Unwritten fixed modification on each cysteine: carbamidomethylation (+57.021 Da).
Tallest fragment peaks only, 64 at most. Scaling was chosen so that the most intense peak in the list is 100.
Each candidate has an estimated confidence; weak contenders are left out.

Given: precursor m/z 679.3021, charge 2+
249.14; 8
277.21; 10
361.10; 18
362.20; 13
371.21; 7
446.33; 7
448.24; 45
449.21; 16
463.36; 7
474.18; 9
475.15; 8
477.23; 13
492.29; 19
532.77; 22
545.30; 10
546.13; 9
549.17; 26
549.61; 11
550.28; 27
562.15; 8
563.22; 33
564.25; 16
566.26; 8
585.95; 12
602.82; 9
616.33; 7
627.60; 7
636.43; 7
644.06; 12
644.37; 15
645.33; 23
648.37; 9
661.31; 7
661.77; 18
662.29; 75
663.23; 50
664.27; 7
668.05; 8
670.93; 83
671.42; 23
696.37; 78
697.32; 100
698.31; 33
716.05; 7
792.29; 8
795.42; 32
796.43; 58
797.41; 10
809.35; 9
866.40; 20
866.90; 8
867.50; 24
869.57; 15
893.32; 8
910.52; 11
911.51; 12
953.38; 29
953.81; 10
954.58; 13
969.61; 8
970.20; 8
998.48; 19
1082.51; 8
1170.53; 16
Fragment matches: 448.24 y4 | 549.17 y5 +T | 696.37 y6 +F | 795.42 y7 +V | 866.40 y8 +A | 492.29 b5 | 563.22 b6 +A | 662.29 b7 +V | 809.35 b8 +F | 910.52 b9 +T | 474.18 b5-H2O | 545.30 b6-H2O | 644.37 b7-H2O | 361.10 b4 or y3 | 449.21 y4 13C | 564.25 b6 13C
Peptide: TSGDMAVFTSGER, 0.99
Molecular formula: C55H88N16O22S; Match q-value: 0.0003; Observed mass: 1356.590 Da; Residues the ladder does not order: T1-M5, S10-R13

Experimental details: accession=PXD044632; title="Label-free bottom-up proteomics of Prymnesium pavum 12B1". Species sampled: Prymnesium parvum. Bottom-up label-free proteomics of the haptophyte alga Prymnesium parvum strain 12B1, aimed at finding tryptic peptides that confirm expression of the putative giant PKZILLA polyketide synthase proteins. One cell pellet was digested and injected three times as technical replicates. Peptides were produced with trypsin as the protease. Instrument: Orbitrap Fusion, CID. Expect fragment mass errors of up to 0.5 m/z.